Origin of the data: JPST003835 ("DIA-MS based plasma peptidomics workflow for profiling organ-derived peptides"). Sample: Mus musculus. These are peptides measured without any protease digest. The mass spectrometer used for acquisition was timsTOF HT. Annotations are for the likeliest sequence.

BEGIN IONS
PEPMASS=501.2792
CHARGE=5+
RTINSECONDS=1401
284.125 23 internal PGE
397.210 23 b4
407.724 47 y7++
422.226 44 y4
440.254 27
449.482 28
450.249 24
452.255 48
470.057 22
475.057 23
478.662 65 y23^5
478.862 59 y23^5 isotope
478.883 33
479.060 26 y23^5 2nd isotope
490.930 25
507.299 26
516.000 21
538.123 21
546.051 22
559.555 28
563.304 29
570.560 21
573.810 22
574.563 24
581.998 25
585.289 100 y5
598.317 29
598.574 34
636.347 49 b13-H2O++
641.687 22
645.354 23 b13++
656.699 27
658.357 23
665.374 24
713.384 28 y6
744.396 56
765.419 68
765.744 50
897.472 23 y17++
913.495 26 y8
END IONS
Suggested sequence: LPGELAKHAVSEGTKAVTKYTSSK
P(correct): 90%
Chemical formula: C110H184N30O36; Share of listed intensity explained: 40%; Cleavages seen: 9 of 23; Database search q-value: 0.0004